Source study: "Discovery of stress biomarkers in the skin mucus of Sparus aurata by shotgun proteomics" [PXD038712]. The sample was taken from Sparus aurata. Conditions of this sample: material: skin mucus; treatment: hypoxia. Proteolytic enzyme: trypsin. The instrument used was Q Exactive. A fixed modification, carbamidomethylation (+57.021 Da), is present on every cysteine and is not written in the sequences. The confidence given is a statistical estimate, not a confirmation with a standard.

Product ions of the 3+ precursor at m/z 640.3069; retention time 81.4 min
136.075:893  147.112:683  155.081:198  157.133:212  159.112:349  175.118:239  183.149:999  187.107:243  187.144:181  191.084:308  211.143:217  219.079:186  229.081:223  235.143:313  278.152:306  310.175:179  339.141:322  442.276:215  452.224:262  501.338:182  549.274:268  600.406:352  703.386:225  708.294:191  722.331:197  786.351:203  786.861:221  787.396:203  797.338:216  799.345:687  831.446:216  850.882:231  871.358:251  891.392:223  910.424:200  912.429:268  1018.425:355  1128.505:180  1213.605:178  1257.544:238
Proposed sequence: PISGGHIETDLPTCMYK, probability 0.99
Modified residues: only the fixed ones
Monoisotopic mass: 1917.8965 Da
Intensity explained: 42%
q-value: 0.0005
Source protein: Aminoacyl tRNA synthetase complex interacting multifunctional protein 2 (AIMP2, A0A671XE01)
Species: Sparus aurata
Precursor neutral mass: 1917.899 Da
Residues whose order the peaks leave open: P1-I2, S3-H6, T9-D10, P12-M15
Peak labels: 147.112 (y1), 310.175 (y2), 799.345 (y6), 912.429 (y7), 1128.505 (y9), 1257.544 (y10), 211.143 (b2), 549.274 (b6), 183.149 (a2), 339.141 (int. SGGH), 136.075 (imm. Y)